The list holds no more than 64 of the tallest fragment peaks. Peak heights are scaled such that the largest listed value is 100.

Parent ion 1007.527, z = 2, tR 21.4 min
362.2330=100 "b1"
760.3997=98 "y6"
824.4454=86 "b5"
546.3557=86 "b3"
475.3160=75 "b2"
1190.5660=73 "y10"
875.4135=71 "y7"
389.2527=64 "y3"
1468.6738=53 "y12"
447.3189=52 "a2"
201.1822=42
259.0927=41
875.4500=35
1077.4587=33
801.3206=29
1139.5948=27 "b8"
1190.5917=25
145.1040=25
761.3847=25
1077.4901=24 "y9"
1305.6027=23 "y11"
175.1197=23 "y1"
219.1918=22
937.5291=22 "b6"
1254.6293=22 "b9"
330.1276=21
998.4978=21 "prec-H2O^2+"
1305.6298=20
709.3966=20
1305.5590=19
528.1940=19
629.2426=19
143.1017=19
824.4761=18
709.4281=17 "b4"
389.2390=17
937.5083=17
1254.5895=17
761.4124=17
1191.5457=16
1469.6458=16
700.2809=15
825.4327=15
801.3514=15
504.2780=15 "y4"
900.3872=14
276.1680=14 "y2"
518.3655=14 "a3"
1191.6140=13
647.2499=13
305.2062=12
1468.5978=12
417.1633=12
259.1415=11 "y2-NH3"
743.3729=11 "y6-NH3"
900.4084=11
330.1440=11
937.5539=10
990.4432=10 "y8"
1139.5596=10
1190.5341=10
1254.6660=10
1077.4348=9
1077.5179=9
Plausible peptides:
  (itraq8)-GLAYDISDDQQDITR 0.99
Molecular formula: C78[13C]7H136N23[15N]O32 | Calculated mass: 2012.9958 Da | Matched intensity: 58% | Bond coverage: 13 of 14 | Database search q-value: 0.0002

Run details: Taxon: Arachis hypogaea. For digestion, trypsin was used. Data were collected on TripleTOF 5600.